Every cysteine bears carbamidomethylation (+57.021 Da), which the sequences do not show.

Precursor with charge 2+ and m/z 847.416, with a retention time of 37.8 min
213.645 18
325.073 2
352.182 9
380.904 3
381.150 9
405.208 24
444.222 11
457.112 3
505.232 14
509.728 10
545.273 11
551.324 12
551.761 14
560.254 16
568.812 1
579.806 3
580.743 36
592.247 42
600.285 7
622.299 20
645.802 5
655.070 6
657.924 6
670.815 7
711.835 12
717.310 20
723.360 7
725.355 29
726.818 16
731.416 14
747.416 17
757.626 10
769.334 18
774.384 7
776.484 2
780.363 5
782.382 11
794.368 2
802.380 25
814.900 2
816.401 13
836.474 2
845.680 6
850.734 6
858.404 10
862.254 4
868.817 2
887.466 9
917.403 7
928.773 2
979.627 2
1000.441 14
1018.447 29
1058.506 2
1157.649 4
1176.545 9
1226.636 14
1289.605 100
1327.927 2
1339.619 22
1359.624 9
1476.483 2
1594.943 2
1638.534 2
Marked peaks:
b4: 381.150
y3: 405.208
int. GLCL: 444.222
b10 2+: 509.728
b11 2+: 560.254
b6: 592.247
a8: 774.384
b8: 802.380
b9: 917.403
b10-H2O: 1000.441
b10: 1018.447
b12: 1176.545
b13: 1289.605
Peptide call: HGGEPNPLDTTGLCLL
Confidence in the match: confident
Could also be: -
Elemental formula: C72H116N20O25S; Calculated monoisotopic mass: 1692.8141 Da; Explained intensity: 40%; Source protein: PNPLA domain-containing protein (PDIGIT_LOCUS15570, A0A9W4XS86); Termini: one end was not made by the enzyme

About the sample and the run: The sample was taken from Periconia digitata. Conditions of this sample: strain: Y3 (CNCM I-4278); material: mycelium. The enzyme used for digestion was trypsin. Acquisition instrument: timsTOF Pro.